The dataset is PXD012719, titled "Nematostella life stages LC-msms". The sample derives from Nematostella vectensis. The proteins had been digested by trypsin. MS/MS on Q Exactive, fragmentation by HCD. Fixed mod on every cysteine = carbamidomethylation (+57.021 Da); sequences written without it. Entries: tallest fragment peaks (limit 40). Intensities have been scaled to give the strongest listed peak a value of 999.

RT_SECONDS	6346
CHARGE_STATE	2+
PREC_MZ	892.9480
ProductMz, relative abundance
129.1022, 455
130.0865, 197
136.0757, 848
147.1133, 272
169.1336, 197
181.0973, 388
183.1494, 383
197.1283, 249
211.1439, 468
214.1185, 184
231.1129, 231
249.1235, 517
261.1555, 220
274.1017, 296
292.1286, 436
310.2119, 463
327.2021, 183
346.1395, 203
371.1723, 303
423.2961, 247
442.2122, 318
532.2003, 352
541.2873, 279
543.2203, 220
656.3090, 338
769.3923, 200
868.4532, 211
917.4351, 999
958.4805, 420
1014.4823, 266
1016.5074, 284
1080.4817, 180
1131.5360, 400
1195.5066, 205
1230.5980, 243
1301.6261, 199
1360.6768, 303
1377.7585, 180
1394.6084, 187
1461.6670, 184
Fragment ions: 147.1133 [y1], 917.4351 [y8], 1016.5074 [y9], 1131.5360 [y10], 1230.5980 [y11], 1301.6261 [y12], 1461.6670 [y13], 211.1439 [b2], 769.3923 [b7], 868.4532 [b8], 129.1022 [y1-H2O], 130.0865 [y1-NH3], 183.1494 [a2], 371.1723 [int(PLC)], 442.2122 [int(PLCA)], 543.2203 [int(PSGWD)], 656.3090 [int(PLCAVD)]
Best candidate: IPLCAVDVPSGWDVEK 0.99
Modified residues: only the fixed ones; Elemental formula: C80H125N19O25S; Precursor mass error: -0.0 ppm; Explained intensity: 45%; Protein match: NAD(P)H-hydrate epimerase (v1g228490, A7RPT4); Protein positions: 152-167; Species: Nematostella vectensis; Order not shown by the fragments: I1-P2, P9-E15